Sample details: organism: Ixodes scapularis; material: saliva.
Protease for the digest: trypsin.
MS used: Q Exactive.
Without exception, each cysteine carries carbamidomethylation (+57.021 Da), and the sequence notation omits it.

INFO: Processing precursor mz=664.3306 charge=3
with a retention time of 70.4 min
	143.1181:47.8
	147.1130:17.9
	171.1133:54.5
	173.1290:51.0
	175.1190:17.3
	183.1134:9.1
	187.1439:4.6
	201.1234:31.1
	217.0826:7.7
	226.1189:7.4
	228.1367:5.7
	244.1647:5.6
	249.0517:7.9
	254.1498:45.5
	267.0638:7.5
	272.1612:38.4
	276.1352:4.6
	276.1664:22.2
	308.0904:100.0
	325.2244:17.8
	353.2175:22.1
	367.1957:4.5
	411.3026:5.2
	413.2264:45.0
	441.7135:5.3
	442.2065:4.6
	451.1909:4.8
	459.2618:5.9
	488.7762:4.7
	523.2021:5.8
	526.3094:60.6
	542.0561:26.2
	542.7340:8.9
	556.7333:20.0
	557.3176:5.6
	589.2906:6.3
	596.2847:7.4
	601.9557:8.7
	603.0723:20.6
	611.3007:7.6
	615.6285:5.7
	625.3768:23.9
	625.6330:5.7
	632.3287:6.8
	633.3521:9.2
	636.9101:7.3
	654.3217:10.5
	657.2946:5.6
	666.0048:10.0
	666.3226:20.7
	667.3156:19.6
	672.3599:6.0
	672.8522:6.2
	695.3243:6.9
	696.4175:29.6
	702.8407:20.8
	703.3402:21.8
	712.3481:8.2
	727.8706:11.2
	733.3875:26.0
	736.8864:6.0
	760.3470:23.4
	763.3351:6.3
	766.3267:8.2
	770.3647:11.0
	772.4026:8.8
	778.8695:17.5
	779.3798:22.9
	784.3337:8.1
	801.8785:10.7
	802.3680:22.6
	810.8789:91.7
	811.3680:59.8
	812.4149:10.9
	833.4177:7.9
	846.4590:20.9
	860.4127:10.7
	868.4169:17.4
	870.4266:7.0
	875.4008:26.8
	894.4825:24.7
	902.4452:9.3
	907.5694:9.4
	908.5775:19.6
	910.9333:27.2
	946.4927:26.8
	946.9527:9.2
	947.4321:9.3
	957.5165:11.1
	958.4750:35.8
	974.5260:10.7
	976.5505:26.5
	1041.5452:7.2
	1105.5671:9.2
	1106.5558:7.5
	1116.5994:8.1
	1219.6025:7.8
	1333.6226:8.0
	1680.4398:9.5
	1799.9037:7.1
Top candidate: VATVTDANNFM[Oxidation]DAVLHTR 0.99
Theoretical neutral mass: 1989.9578 Da | Precursor error: +6.1 ppm | Explained intensity: 50% | Backbone bonds with an ion: 14 of 17 | Peptide ends: one end was not made by the enzyme
Assigned peaks: 175.1190: y_1+ | 276.1664: y_2+ | 413.2264: y_3+ | 526.3094: y_4+ | 625.3768: y_5+ | 696.4175: y_6+ | 958.4750: y_8+ | 1219.6025: y_10+ | 1333.6226: y_11+ | 667.3156: y_11++ | 702.8407: y_12++ | 760.3470: y_13++ | 810.8789: y_14++ | 860.4127: y_15++ | 910.9333: y_16++ | 171.1133: b_2+ | 272.1612: b_3+ | 894.4825: y_8-CH4SO+ | 1041.5452: y_9-CH4SO+ | 801.8785: y_14-H2O++ | 802.3680: y_14-NH3++ | 254.1498: b_3-H2O+ | 353.2175: b_4-H2O+ | 868.4169: b_9-H2O+ | 143.1181: a_2+ | 244.1647: a_3+ | 173.1290: internal TV-CO | 183.1134: internal TV-H2O | 201.1234: internal TV | 217.0826: internal TD | 703.3402: y_12++ isotope